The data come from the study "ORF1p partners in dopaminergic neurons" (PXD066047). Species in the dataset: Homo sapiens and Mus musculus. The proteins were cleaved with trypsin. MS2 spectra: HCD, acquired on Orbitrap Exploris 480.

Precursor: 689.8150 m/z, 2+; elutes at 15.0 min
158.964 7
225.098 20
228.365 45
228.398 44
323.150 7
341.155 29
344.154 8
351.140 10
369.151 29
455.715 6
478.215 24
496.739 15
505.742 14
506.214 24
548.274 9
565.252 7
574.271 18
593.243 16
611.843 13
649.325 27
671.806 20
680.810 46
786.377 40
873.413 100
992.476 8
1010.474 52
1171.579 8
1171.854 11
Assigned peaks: 225.098 [internal-SH], 341.155 [a4], 351.140 [b4-H2O], 369.151 [b4], 478.215 [a5], 496.739 [y9-H2O++], 505.742 [y9++], 506.214 [b5], 548.274 [y5], 574.271 [y10++], 593.243 [b6], 649.325 [y6], 680.810 [precursor-H2O++], 786.377 [y7], 873.413 [y8], 992.476 [y9-H2O], 1010.474 [y9]
Assignment: SGSHHSHTTSQGR
Certainty: 99%
Runners-up: none
Molecular formula: C53H83N23O21
Calculated monoisotopic mass: 1377.6134 Da
Matched intensity: 73%
Bonds covered: 6 of 12
Source protein: Filaggrin (FLG, P20930)
Precursor neutral mass: 1377.615 Da
Order taken from the database: S1-S3, T9-R13